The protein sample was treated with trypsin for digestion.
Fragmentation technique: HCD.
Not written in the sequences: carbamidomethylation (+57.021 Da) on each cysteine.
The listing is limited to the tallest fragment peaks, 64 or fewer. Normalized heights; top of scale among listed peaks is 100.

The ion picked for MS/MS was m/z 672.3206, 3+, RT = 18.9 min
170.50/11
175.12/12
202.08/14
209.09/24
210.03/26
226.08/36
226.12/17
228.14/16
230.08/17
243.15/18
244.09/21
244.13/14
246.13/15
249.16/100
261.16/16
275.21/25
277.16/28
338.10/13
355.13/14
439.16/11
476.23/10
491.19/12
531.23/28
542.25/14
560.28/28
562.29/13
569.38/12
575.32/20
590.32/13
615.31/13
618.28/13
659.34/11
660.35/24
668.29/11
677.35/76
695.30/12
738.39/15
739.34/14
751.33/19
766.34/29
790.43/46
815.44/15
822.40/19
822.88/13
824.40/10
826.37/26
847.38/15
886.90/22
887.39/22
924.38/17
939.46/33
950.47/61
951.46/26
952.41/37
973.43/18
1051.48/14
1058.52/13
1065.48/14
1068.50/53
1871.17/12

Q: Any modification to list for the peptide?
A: The answer is no.

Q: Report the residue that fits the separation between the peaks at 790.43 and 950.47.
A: The gap amounts to 160.04; the matching residue is cysteine (C) with carbamidomethylation at residue mass 160.03.

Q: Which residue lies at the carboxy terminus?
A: Lysine, written K.

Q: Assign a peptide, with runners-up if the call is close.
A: NKETYDSNLCISEADKK - confident, 99%

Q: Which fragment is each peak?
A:
ion	m/z
b2-NH3	226.12
b2	243.15
y2	275.21
y5	590.32
b5-H2O	618.28
y6	677.35
b6	751.33
y7	790.43
y15^2+	886.90
y8	950.47
b9	1065.48

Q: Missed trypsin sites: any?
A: Missed cleavages: 2; C-terminal to K2 and K16.

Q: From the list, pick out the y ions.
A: y2, y5, y6, y7, y8 and y15.

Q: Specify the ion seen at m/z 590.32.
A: At m/z 590.32: y5, corresponding to the last 5 residues (EADKK), charge 1+.